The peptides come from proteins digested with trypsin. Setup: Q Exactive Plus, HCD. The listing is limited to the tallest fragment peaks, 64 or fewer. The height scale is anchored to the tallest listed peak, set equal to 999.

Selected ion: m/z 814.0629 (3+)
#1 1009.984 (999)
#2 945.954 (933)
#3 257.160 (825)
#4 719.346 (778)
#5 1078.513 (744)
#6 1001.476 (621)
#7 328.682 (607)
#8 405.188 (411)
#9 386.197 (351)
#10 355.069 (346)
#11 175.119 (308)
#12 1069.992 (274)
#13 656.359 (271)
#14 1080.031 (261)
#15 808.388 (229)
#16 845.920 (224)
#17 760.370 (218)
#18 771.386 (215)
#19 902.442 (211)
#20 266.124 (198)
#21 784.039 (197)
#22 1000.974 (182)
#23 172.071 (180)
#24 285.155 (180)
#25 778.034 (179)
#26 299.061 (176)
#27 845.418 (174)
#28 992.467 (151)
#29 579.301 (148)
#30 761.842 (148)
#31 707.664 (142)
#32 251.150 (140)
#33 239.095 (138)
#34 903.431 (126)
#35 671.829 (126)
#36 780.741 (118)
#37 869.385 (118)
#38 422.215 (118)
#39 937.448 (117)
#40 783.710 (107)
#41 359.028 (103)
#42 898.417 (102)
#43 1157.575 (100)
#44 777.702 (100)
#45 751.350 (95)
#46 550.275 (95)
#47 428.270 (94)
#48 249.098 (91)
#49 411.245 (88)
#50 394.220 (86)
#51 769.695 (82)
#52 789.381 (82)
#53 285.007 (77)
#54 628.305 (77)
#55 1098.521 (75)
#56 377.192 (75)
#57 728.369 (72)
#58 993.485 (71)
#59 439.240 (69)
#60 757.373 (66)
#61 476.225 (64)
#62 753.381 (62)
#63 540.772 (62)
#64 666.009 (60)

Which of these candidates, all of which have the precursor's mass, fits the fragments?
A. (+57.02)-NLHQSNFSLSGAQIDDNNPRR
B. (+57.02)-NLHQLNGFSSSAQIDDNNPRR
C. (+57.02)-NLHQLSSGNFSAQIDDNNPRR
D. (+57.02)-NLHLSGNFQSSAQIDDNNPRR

A, sequence (+57.02)-NLHQSNFSLSGAQIDDNNPRR. The counts of b and y ions that match are 21 for A, 13 for B, 13 for C and 11 for D.

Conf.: fairly confident
Ion assignments:
175.12	y_1
428.27	y_3
656.36	y_5
328.68	y_5 2+
771.39	y_6
386.20	y_6 2+
628.31	y_11 2+
671.83	y_12 2+
728.37	y_13 2+
845.42	y_15 2+
902.44	y_16 2+
945.95	y_17 2+
1009.98	y_18 2+
1078.51	y_19 2+
719.35	y_19 3+
172.07	b_1
285.16	b_2
422.22	b_3
550.28	b_4
751.35	b_6
898.42	b_7
1098.52	b_9
411.25	y_3-NH3
753.38	y_6-H2O
377.19	y_6-H2O 2+
869.39	y_7-NH3
937.45	y_17-NH3 2+
1000.97	y_18-H2O 2+
1001.48	y_18-NH3 2+
1069.99	y_19-NH3 2+
405.19	b_3-NH3
540.77	b_9-H2O 2+
257.16	a_2
394.22	a_3
808.39	prec-NH3 3+
251.15	int(LH)
266.12	int(HQ)
845.92	y_15 2+ 13C